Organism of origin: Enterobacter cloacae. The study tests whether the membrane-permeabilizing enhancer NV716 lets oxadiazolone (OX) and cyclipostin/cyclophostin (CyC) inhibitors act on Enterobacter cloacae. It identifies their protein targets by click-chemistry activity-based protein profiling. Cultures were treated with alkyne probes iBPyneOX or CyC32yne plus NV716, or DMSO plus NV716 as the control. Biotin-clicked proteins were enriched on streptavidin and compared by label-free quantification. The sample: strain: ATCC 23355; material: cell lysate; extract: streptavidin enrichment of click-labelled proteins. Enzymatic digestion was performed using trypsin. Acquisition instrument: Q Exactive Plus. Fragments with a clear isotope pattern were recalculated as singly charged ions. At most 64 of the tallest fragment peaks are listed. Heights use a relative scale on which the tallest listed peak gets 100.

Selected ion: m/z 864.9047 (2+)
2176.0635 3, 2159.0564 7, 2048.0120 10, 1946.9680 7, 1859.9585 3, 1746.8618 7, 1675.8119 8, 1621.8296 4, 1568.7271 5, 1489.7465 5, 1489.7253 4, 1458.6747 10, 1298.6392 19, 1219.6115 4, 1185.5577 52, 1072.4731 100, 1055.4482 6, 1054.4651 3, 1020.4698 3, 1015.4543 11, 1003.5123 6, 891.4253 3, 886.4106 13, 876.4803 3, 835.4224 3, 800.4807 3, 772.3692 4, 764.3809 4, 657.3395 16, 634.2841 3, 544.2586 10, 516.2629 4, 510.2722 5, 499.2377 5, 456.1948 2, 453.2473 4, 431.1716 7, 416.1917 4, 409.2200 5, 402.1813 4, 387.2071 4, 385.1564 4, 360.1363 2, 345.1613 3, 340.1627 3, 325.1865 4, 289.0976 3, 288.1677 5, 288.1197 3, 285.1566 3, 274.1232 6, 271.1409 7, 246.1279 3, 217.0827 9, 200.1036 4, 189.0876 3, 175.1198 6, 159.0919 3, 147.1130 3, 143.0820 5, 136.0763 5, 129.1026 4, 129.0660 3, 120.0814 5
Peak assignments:
175.12  y1 +R
409.22  y3 +SF
510.27  y4 +T
772.37  y6 +DF
886.41  y7 +N
1015.45  y8 +E
1185.56  y10 +IG
1298.64  y11 +L
1458.67  y12 +C[Carbamidomethyl]
143.08  b2 +AA
271.14  b3 +Q
431.17  b4 +C[Carbamidomethyl]
544.26  b5 +L
657.34  b6 +I
1072.47  b10
1568.73  y13-H2O
1054.47  b10-H2O
1055.45  b10-NH3
516.26  a5
189.09  internal TS
200.10  internal AQ
246.13  internal C[Carbamidomethyl]L-CO
274.12  internal C[Carbamidomethyl]L
289.10  internal QC[Carbamidomethyl]
360.14  internal AQC[Carbamidomethyl]
387.21  internal C[Carbamidomethyl]LI
402.18  internal QC[Carbamidomethyl]L
120.08  Imm-F
Peptide: AAQC[Carbamidomethyl]LIGENDFTSFR
Confidence: 0.50
Other candidates: AAQC[Carbamidomethyl]LLGENDFTSFR 0.50
The I/L forms fit the peaks equally well.